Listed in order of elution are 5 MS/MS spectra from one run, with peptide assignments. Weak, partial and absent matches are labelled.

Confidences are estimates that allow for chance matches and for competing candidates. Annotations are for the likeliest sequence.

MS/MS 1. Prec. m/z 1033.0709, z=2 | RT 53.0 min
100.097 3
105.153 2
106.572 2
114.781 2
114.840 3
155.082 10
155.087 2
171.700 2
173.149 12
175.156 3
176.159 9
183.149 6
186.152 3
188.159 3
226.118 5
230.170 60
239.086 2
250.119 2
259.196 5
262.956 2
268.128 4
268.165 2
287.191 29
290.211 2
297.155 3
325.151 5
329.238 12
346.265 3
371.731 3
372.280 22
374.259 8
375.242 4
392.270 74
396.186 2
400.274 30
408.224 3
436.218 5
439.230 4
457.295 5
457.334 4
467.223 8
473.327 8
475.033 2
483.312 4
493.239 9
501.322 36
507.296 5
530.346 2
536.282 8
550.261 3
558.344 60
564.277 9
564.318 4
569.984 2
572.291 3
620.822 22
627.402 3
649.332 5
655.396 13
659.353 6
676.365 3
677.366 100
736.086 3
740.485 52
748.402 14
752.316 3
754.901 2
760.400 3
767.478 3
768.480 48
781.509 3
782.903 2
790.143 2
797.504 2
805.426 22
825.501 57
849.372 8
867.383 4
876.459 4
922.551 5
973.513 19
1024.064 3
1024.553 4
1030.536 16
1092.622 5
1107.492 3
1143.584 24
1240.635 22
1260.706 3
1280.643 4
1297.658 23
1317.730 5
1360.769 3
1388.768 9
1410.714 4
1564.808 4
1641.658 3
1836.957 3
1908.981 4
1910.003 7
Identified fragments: none made
Peptide candidates: none found

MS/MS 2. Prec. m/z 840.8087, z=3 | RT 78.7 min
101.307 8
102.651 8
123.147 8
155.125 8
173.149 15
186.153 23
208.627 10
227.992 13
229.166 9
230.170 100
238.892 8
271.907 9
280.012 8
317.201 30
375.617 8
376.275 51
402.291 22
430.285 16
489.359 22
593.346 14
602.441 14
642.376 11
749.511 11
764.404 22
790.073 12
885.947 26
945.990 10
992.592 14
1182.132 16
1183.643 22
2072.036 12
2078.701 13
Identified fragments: 376.275 is y1 +K[+229.1629], 489.359 is y2 +L, 602.441 is y3 +L, 749.511 is y4 +F, 992.592 is y6 +EN, 317.201 is b1 +[+229.1629]-S, 430.285 is b2 +I, 593.346 is b3 +Y, 642.376 is b7^2, 764.404 is b9^2 +ED, 885.947 is b11^2 +EN, 402.291 is a2, 230.170 is whole tag
Peptide candidates:
#1 [+229.1629]-SIYGEK[+229.1629]FEDENFLLK[+229.1629] selected as M+1 - 99%

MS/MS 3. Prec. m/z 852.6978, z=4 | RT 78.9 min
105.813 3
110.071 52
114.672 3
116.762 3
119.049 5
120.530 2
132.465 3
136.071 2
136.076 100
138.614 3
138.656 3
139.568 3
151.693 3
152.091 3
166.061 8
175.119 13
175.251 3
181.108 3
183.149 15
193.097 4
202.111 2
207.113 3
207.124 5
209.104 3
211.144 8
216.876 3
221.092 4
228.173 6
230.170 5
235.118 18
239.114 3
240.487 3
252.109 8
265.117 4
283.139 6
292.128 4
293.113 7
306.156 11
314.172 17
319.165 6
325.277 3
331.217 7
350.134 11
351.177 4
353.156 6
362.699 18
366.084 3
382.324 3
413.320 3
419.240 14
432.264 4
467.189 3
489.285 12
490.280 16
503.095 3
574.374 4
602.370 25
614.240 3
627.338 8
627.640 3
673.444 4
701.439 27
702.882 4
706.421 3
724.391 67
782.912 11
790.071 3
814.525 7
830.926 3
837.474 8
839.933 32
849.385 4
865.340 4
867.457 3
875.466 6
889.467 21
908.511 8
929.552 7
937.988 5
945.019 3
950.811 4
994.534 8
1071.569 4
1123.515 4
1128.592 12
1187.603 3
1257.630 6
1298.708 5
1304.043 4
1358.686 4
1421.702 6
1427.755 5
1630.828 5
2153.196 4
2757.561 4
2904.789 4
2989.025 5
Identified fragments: 175.119 is y1 +R, 306.156 is y2 +M, 419.240 is y3 +I, 490.280 is y4 +A, 627.338 is y5 +H, 314.172 is y5^2, 724.391 is y6 +P, 362.699 is y6^2, 837.474 is y7 +L, 908.511 is y8 +A, 1071.569 is y9 +Y, 1128.592 is y10 +G, 1257.630 is y11 +E, 1630.828 is y14 +PIY, 331.217 is b1 +[+229.1629]-T, 432.264 is b2 +T, 489.285 is b3 +G, 602.370 is b4 +I, 701.439 is b5 +V, 814.525 is b6 +L, 929.552 is b7 +D, 1427.755 is b13, 782.912 is b14^2 +H, 839.933 is b15^2 +N, 889.467 is b16^2 +V, 937.988 is b17^2 +P, 994.534 is b18^2 +I, 830.926 is b15-H2O^2, 574.374 is a4, 673.444 is a5, 181.108 is int HA-CO, 183.149 is int PI-CO, 193.097 is int GY-CO, 207.124 is int PH-CO, 209.104 is int HA, 211.144 is int PI, 221.092 is int GY, 235.118 is int PH, 239.114 is int TH, 252.109 is int HN, 265.117 is int YE-CO, 292.128 is int GYA, 293.113 is int YE, 350.134 is int YEG, 351.177 is int HNV, 353.156 is int THN, 110.071 is immonium H, 136.076 is immonium Y, 230.170 is whole tag
Peptide candidates:
#1 [+229.1629]-TTGIVLDS[-18.0106]GDGVTHNVPIYEGYALPHAIMR - 65%
#2 [+229.1629]-TTGIVLDSGD[-18.0106]GVTHNVPIYEGYALPHAIMR - 10%
#3 [+229.1629]-TTGIVLDSGDGVT[-18.0106]HNVPIYEGYALPHAIMR - 10%
The peaks do not settle the modification site.

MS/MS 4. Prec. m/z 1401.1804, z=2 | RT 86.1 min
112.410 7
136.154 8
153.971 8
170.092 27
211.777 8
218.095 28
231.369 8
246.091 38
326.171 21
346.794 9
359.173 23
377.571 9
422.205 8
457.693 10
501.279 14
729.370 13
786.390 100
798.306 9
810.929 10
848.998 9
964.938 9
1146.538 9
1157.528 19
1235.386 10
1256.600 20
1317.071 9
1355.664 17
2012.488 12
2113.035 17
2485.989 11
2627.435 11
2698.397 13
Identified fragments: 501.279 is y4, 729.370 is y6 +PM, 1157.528 is y11, 1256.600 is y12 +V, 1355.664 is y13 +V, 2113.035 is y20, 246.091 is b2 +NM, 359.173 is b3 +I, 786.390 is b8, 218.095 is a2, 326.171 is int PLD
Peptide candidates:
#1 NMITGTAPLDGC[+45.9877]ILVVAANDGPMPQTR - 90%

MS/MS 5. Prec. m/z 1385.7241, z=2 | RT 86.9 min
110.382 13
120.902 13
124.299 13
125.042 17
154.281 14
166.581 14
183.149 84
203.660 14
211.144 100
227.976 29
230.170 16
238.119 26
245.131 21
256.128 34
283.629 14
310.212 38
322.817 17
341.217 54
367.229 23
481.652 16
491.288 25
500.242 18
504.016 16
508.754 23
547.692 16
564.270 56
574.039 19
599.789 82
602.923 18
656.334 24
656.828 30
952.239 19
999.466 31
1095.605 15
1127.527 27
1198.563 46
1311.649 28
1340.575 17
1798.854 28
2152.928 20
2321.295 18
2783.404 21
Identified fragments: 491.288 is y4, 367.229 is b1 +[+229.1629]-H, 999.466 is b7, 1127.527 is b8 +Q, 1198.563 is b9 +A, 1311.649 is b10 +I, 1798.854 is b14, 230.170 is whole tag
Peptide candidates:
#1 [+229.1629]-HLEGMSDQAIMELNLPTGIPIVY - 90%

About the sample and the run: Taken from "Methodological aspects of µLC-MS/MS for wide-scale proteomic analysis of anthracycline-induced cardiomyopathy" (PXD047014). The material is from Oryctolagus cuniculus. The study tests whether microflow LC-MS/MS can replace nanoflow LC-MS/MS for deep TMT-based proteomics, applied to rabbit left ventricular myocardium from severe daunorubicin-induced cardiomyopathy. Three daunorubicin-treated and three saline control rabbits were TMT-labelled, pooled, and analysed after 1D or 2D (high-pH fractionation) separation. Recorded for this sample: strain: New Zealand White; material: left ventricular myocardium; tmt channels: daunorubicin-treated and saline control, 3 animals each. Digest: trypsin. The mass spectrometer used was Q Exactive, with HCD as the fragmentation method.